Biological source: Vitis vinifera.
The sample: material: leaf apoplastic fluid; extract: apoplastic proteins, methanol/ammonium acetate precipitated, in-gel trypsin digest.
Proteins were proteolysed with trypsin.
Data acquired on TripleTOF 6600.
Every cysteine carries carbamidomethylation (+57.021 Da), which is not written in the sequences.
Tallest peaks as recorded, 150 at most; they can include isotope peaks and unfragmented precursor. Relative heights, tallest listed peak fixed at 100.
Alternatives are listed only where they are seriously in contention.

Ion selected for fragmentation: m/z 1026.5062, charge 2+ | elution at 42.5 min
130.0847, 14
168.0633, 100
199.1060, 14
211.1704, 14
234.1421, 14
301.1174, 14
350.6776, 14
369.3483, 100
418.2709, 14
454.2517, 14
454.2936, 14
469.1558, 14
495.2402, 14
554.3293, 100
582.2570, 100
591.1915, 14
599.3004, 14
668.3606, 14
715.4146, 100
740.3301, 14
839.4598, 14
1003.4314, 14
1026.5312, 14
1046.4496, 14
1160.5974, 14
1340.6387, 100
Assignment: NANADLISNM(ox)NYPSIAISK [0.90]
Precursor error: -0.7 ppm | Matched intensity: 42% | Backbone bonds with an ion: 5 of 18 | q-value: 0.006 | Observed mass: 2050.998 Da | Order not fixed by the main ion series: N1-L6, S8-Y12, P13-I15, A16-I17, S18-K19
What each peak is: 130.0847 -> y1-NH3; 234.1421 -> y2; 418.2709 -> y4; 469.1558 -> b5-NH3; 582.2570 -> b6-NH3; 599.3004 -> b6; 715.4146 -> y7; 1340.6387 -> y12